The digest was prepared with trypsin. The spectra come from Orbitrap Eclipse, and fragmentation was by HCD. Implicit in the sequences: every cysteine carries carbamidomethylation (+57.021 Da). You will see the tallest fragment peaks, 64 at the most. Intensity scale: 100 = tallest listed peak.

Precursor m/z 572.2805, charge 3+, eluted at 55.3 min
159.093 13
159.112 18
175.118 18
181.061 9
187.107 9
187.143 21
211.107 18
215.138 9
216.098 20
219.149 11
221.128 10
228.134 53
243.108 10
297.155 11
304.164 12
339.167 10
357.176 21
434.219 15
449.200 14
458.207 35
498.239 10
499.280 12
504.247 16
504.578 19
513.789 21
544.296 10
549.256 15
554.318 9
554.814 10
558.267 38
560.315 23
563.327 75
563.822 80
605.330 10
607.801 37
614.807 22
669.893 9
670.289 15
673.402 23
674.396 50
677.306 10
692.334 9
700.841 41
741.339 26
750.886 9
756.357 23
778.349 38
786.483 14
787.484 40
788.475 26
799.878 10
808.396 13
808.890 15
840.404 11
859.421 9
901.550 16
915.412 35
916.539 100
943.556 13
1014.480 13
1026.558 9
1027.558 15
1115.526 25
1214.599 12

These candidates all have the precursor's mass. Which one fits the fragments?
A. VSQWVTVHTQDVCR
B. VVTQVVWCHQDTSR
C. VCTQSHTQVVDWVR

Option A. The number of matched b and y ions is 14 for A, 2 for B and 2 for C.

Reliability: 0.99
Peaks accounted for:
700.841  y11^2
558.267  y9^2
778.349  y6
607.801  y10^2
458.207  y7^2
915.412  y7
1115.526  y9
756.357  y12-NH3^2
159.112  a2
175.118  y1
808.890  y13^2+i
434.219  y3
449.200  y7-H2O^2
159.093  Imm-W
808.396  y13^2
1014.480  y8
1214.599  y10
297.155  b3-H2O
677.306  y5
799.878  y13-NH3^2
187.107  b2
692.334  y11-NH3^2
Apparently also in the isolation window: VQEIITNAVR (2+, m/z 571.83): b2 228.134, b3 357.176, y5 560.315, y6 673.402, y7 786.483